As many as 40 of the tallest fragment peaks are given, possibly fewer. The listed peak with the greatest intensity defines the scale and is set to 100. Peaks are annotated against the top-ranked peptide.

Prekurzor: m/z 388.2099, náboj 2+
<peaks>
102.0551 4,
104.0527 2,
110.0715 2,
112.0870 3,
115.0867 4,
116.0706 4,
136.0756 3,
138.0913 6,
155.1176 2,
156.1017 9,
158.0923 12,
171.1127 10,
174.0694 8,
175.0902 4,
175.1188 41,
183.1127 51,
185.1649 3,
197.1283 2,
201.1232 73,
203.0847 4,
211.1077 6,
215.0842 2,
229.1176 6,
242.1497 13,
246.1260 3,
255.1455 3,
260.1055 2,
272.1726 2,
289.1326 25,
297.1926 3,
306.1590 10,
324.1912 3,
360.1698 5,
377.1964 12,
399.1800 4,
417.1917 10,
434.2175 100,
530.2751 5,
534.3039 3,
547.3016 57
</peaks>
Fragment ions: [(102.06, "a1"), (104.05, "Imm-M"), (112.09, "Imm-R-NH3"), (158.09, "y1-NH3"), (171.11, "internal LG"), (175.09, "internal AM-CO"), (175.12, "y1"), (201.12, "a2"), (203.08, "internal AM"), (211.11, "b2-H2O"), (229.12, "b2"), (242.15, "internal LGA"), (260.11, "internal GAM"), (289.13, "y2-NH3"), (306.16, "y2"), (324.19, "b3-H2O"), (360.17, "y3-NH3"), (377.20, "y3"), (417.19, "y4-NH3"), (434.22, "y4"), (530.28, "y5-NH3"), (547.30, "y5")]
What it could be:
1) EVLGAMR (0.99)
PTMs: none
Elemental formula: C32H58N10O10S
Monoisotopic mass: 774.4058 Da
Error: -0.7 ppm
Residues whose order the peaks leave open: E1-V2

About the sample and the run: Sample details: run type: standard. Fragment ions were generated by HCD. These are synthetic peptides, not a digest.